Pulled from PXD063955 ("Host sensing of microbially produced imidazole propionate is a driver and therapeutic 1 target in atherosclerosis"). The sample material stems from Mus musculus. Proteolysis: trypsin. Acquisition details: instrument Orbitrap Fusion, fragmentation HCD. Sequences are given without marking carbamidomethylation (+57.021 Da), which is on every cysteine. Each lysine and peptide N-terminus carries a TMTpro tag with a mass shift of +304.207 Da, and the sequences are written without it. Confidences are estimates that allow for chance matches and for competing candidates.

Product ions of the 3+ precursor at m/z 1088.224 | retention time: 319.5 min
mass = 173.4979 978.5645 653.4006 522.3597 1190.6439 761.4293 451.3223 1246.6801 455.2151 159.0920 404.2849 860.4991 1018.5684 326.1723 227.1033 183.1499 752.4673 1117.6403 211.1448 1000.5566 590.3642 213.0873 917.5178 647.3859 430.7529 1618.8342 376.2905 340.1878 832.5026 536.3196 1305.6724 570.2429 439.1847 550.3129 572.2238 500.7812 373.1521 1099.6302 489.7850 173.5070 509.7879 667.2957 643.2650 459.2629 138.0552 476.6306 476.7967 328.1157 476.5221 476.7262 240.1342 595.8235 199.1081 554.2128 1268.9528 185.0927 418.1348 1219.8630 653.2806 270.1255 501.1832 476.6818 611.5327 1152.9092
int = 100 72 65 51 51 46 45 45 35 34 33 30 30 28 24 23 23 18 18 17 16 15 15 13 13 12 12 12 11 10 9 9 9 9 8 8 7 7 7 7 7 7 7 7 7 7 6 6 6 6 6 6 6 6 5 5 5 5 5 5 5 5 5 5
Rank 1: VWGNVGTVEWADPIEDPDPEVMAK
Reliability: confident, 99%
PTMs: only the fixed ones
Chemical formula: C135[13C]14H226N30[15N]4O45S
Calculated monoisotopic mass: 3261.6513 Da
Share of listed intensity explained: 76%
Backbone bonds with an ion: 17 of 23
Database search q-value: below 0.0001
Protein match: Heterogeneous nuclear ribonucleoprotein Q (Syncrip, Q7TMK9)
Residues: 313-336
Species: Mus musculus
Observed mass: 3261.650 Da
Residues the ladder does not order: W10-D12, P13-E15, P17-D18, P19-E20
Assigned peaks: y1 = 451.3223, y2 = 522.3597, y3 = 653.4006, y4 = 752.4673, y6 = 978.5645, y6^2+ = 489.7850, y8 = 1190.6439, y8^2+ = 595.8235, y9 = 1305.6724, b1 = 404.2849, b2 = 590.3642, b3 = 647.3859, b4 = 761.4293, b5 = 860.4991, b6 = 917.5178, b7 = 1018.5684, b8 = 1117.6403, b9 = 1246.6801, b12 = 1618.8342, b7-H2O = 1000.5566, b8-H2O = 1099.6302, a1 = 376.2905, a5 = 832.5026, int PI-CO = 183.1499, int DP-CO = 185.0927, int PE-CO = 199.1081, int PI = 211.1448, int DP = 213.0873, int PE = 227.1033, int DPI = 326.1723, int DPD = 328.1157, int PIE = 340.1878, int WAD = 373.1521, int PDPE = 439.1847, int DPIE = 455.2151, int PIEDPD = 667.2957, Imm-W = 159.0920